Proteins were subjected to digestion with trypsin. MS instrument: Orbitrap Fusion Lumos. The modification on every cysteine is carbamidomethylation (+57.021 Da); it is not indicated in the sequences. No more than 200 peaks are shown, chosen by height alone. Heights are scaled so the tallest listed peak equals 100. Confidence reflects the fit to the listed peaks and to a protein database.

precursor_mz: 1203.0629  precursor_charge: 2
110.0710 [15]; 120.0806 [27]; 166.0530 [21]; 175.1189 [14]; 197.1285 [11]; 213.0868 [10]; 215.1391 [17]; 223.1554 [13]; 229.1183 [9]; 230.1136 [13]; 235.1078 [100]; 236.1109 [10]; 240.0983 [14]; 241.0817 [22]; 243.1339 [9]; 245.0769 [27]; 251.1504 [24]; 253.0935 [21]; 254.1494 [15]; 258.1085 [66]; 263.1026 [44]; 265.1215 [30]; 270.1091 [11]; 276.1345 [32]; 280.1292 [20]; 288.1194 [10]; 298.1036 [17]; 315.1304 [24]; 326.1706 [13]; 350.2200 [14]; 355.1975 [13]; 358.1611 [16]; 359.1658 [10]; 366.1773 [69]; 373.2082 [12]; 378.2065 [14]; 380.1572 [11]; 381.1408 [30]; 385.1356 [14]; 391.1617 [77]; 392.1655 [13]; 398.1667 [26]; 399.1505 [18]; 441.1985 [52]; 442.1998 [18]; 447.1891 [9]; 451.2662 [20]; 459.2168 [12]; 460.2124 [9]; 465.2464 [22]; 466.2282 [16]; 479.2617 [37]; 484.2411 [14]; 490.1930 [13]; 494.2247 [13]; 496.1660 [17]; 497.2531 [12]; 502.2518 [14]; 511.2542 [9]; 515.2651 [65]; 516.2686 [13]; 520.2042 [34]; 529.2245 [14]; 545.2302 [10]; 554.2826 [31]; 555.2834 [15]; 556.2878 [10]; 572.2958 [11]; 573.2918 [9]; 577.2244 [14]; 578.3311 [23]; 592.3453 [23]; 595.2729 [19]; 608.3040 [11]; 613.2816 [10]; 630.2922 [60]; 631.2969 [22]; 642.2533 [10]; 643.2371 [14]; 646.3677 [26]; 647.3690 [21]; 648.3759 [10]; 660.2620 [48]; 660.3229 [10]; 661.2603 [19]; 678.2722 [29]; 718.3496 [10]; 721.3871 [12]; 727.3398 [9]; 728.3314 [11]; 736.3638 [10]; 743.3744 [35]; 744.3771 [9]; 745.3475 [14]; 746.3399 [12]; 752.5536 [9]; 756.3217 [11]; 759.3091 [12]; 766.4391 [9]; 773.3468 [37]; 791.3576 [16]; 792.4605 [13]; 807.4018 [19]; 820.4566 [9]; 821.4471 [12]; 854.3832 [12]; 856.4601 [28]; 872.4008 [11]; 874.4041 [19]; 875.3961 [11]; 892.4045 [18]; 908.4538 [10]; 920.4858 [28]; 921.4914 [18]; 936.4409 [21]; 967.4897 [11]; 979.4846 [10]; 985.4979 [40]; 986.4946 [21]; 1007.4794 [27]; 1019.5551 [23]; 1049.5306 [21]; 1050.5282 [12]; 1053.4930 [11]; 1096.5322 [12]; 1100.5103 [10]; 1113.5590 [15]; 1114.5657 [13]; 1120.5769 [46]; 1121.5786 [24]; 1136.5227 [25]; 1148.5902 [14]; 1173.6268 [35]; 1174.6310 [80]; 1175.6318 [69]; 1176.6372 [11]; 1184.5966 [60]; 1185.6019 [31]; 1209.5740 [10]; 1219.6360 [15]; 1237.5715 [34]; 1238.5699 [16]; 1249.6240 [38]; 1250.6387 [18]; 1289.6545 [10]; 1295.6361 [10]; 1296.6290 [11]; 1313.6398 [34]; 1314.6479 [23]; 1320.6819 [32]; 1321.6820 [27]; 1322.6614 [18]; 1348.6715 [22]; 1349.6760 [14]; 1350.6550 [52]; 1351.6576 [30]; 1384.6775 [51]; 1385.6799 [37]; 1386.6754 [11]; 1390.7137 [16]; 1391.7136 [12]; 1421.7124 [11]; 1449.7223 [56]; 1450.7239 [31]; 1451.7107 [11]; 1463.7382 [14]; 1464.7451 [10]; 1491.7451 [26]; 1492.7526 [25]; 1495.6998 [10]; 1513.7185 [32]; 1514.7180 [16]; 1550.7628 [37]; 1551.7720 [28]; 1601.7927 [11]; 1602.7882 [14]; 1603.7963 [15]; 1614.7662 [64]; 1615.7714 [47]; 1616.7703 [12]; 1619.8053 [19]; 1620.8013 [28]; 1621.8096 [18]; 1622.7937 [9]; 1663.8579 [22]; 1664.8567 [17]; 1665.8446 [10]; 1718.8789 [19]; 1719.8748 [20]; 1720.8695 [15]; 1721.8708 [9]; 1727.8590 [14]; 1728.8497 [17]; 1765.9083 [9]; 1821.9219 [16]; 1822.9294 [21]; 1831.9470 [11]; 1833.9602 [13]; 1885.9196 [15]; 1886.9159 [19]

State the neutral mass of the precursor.
Subtract 1.00728 from the m/z and multiply the result by 2: 2404.111 Da.

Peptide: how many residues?
Its length is 21 residues.

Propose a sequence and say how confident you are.
DFQEGTLTEAEAQELIDHIVM(+15.99), 99%

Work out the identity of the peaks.
imm H	110.0710
imm F	120.0806
y1	166.0530
a2	235.1078
a2 13C	236.1109
b2	263.1026
y2	265.1215
EGT-H2O internal	270.1091
EGT internal	288.1194
QEG internal	315.1304
HIV internal	350.2200
IDH internal	366.1773
GTLT internal	373.2082
y3	378.2065
b3	391.1617
b3 13C	392.1655
y4-CH4SO	451.2662
DHIV internal	465.2464
LIDH internal	479.2617
y4-H2O	497.2531
y4	515.2651
y4 13C	516.2686
b4	520.2042
b5	577.2244
y5	630.2922
y5 13C	631.2969
b6-H2O	660.2620
b6-H2O 13C	661.2603
b6	678.2722
y6	743.3744
y6 13C	744.3771
b7-H2O	773.3468
b7	791.3576
y7-CH4SO	792.4605
y7	856.4601
b8	892.4045
y8-H2O	967.4897
y8	985.4979
y8 13C	986.4946
y9-NH3	1096.5322
y9	1113.5590
y9 13C	1114.5657
y10	1184.5966
y10 13C	1185.6019
y11-H2O	1295.6361
y11-H2O 13C	1296.6290
y11	1313.6398
y11 13C	1314.6479
y12-CH4SO	1320.6819
y12-CH4SO 13C	1321.6820
y12	1384.6775
y12 13C	1385.6799
y12 13C2	1386.6754
y13-CH4SO	1449.7223
y13-CH4SO 13C	1450.7239
y13-H2O	1495.6998
y13	1513.7185
y13 13C	1514.7180
y14-CH4SO	1550.7628
y14-CH4SO 13C	1551.7720
y14	1614.7662
y14 13C	1615.7714
y14 13C2	1616.7703
y15-CH4SO	1663.8579
y15-CH4SO 13C	1664.8567
y15	1727.8590
y15 13C	1728.8497
y17-CH4SO	1821.9219
y17-CH4SO 13C	1822.9294
y17	1885.9196
y17 13C	1886.9159

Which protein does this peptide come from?
Formate acetyltransferase (pflB, A0A2G8I7X0), residues 283 to 303; the same sequence is also encoded elsewhere (other genes: 2).

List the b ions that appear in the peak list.
b2, b3, b4, b5, b6, b7 and b8.

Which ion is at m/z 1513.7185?
m/z 1513.7185 is due to y13, that is, the last 13 residues (EAEAQELIDHIVM), charge 1+.

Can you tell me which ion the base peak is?
The ion a2 accounts for m/z 235.1078: the first 2 residues (DF), charge 1+, minus CO.